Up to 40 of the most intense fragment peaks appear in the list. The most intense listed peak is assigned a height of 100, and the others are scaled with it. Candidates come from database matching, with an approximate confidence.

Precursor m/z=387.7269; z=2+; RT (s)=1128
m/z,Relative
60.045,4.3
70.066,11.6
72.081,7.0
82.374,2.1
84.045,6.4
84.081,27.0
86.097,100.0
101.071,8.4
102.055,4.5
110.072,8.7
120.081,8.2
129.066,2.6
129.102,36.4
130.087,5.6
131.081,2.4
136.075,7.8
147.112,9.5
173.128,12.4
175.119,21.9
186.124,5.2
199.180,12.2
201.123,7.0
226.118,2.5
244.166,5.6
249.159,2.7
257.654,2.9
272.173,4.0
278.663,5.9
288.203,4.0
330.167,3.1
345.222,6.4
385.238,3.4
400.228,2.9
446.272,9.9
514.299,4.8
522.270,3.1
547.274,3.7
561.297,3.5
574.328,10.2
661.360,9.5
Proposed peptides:
1. LSQTGLR | high
Modifications: none
Formula: C32H59N11O11
Error: -0.4 ppm
Explained intensity: 52%
Cleavages seen: 6 of 6
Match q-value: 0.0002
Species: Nasonia vitripennis
Observed mass: 773.439 Da
Stretches of unproven order: none
Peak annotations:
immonium S	60.045
immonium Q-NH3	84.045
immonium L/I	86.097
immonium Q	101.071
a2	173.128
y1	175.119
b2	201.123
y5-H2O++	278.663
y2	288.203
y3	345.222
y4	446.272
y5	574.328
y6	661.360

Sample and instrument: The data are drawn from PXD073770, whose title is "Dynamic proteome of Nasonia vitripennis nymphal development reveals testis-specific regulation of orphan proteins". The sample derives from Nasonia vitripennis. Proteins were subjected to digestion with trypsin. Instrument of acquisition: Q Exactive HF.